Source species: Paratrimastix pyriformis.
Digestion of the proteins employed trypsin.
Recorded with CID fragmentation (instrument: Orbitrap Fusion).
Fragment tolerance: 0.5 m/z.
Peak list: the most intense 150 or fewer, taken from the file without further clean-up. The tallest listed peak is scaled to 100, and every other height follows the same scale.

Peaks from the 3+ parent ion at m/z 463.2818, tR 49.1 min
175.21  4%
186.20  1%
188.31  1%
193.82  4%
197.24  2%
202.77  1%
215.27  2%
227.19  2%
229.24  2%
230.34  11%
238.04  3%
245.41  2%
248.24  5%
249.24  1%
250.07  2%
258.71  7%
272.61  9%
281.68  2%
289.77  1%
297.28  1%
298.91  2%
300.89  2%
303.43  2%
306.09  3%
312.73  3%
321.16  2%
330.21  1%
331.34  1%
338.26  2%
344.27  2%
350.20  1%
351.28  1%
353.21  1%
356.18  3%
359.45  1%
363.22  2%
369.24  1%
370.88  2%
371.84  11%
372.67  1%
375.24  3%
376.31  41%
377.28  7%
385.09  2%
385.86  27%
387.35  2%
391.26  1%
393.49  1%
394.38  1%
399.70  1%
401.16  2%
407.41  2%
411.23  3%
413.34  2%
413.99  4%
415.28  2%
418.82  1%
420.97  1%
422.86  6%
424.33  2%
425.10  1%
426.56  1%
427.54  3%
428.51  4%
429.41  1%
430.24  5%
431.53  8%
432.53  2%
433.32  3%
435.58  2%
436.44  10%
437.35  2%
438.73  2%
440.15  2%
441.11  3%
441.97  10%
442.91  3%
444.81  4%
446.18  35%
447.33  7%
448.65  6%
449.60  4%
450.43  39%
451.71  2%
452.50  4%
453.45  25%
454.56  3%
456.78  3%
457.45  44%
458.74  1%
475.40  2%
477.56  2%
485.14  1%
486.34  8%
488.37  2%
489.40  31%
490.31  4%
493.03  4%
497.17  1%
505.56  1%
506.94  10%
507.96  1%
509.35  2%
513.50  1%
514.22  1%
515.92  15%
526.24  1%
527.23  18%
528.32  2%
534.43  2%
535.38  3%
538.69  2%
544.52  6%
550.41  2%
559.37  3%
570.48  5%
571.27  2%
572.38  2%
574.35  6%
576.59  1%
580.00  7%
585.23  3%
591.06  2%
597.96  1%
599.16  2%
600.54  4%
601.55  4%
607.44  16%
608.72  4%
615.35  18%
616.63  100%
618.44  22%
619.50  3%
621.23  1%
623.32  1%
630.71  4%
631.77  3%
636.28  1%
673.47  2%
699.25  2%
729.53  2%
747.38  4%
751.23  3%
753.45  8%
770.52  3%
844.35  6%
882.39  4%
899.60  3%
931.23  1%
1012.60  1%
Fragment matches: 376.31: y1; 489.40: y2; 618.44: y3; 747.38: y4; 422.86: y5++; 272.61: b3++; 770.52: b5; 385.86: b5++; 899.60: b6; 450.43: b6++; 506.94: b7++; 377.28: y1 isotope; 490.31: y2 isotope; 619.50: y3 isotope
Leading candidate: [TMT6plex]-RASPEELK[TMT6plex], probability 99%
Elemental formula: C55[13C]8H108N14[15N]2O18; Intensity explained: 25%; Backbone bonds with an ion: 5 of 7; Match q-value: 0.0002